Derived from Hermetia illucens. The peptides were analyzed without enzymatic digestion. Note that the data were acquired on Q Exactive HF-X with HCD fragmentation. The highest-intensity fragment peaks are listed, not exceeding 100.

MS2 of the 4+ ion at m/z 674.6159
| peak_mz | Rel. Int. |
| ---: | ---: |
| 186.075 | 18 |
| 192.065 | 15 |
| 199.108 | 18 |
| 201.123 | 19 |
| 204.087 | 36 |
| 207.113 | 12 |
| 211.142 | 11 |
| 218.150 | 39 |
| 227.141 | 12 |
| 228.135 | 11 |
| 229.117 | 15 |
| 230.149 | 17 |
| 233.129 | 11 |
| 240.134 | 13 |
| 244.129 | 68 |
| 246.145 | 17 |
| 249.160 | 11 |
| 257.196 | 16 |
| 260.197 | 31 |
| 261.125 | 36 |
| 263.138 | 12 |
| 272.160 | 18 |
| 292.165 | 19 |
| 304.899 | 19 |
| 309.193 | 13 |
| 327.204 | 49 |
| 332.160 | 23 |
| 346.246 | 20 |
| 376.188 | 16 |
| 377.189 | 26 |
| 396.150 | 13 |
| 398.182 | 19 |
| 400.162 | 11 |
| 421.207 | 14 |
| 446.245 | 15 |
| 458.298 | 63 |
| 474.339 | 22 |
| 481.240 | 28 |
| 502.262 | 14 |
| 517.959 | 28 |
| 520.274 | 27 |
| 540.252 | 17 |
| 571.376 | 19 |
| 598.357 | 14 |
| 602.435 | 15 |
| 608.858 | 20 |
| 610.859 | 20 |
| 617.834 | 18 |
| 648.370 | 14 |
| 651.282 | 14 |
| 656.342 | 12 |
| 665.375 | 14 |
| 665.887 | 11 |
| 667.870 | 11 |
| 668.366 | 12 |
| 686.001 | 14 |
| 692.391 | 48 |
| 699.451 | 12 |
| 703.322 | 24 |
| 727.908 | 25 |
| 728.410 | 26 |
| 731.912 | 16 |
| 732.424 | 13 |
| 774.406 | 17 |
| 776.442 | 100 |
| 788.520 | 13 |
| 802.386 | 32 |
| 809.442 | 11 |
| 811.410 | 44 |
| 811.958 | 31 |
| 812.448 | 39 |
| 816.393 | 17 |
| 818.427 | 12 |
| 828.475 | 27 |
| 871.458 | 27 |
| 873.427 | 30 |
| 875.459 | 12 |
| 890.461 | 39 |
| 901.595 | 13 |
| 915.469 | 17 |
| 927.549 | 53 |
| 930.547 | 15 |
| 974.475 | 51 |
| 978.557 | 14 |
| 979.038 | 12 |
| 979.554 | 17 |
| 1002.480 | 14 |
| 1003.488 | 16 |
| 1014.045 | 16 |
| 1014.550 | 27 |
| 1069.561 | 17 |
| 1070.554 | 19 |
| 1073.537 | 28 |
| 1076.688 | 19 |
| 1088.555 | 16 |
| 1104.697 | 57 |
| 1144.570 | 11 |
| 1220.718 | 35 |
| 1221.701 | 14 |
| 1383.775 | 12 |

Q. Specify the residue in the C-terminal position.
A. A, alanine.

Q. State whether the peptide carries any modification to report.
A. No modification to report.

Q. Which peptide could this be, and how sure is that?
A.
  SALPYHAAYVAPAYGFDLWKKKKA, 0.99

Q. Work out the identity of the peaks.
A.
y13(2+): 776.44
b9: 974.48
y11(2+): 692.39
b8: 811.41
y2: 218.15
y10: 1220.72
y14(2+): 811.96
b10: 1073.54
y13(3+): 517.96
y18(2+)+i: 1014.55
y12(2+)+i: 728.41
y12(2+): 727.91
PYHAAY internal: 703.32
PAY internal: 332.16
y4: 474.34
y3: 346.25
y10(2+): 610.86
y2-NH3: 201.12
PYH internal: 398.18
b3: 272.16
PYHAA internal: 540.25
y18(2+): 1014.05
FDL internal: 376.19
y5: 602.44
y17(2+): 978.56
y6: 788.52
y7: 901.60
APA internal: 240.13
y11: 1383.78
b11: 1144.57

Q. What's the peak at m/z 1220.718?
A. Ion: y10. m/z: 1220.718. Corresponds to the last 10 residues (GFDLWKKKKA), charge 1+.

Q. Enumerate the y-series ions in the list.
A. y2, y3, y4, y5, y6, y7, y10, y11, y12, y13, y14, y17 and y18.

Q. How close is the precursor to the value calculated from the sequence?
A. The expected m/z is 674.6153, making the error +0.8 ppm.

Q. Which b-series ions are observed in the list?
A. b3, b8, b9, b10 and b11.